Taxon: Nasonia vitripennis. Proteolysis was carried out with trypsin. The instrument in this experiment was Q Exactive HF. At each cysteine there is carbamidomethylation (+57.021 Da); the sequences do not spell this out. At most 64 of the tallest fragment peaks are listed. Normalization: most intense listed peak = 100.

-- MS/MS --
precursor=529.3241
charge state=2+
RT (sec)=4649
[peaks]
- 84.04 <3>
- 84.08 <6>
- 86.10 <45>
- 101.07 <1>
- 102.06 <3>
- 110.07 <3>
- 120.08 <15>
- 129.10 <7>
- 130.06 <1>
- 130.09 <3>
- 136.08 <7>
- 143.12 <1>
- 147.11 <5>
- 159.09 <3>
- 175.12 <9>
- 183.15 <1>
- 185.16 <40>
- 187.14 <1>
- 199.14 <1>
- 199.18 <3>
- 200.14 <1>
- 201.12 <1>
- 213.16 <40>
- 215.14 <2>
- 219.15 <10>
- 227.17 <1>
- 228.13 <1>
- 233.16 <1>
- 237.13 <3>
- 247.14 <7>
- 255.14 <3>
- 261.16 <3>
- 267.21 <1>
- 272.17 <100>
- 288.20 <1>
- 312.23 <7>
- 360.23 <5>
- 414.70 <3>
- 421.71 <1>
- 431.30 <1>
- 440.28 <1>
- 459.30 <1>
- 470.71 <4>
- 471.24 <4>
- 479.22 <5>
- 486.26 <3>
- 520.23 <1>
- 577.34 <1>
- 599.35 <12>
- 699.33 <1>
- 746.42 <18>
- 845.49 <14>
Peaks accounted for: 86.10 Imm-L/I | 120.08 Imm-F | 175.12 y1+ | 185.16 a2+ | 199.14 VV internal | 213.16 b2+ | 219.15 VF-CO internal | 233.16 FL-CO internal | 247.14 VF internal | 255.14 y2-NH3+ | 261.16 FL internal | 272.17 y2+ | 312.23 b3+ | 360.23 VFL internal | 431.30 a4+ | 459.30 b4+ | 486.26 y4+ | 599.35 y5+ | 746.42 y6+ | 845.49 y7+
Likeliest peptide: LVVFLVDPR
Estimated confidence: 99%
Formula: C51H84N12O12 | Theoretical neutral mass: 1056.6332 Da | Precursor mass error: +0.5 ppm | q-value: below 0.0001 | Protein match: Cytochrome P450 (100113546, A0A7M6UVI7) | Location: 90-98 | Observed mass: 1056.634 Da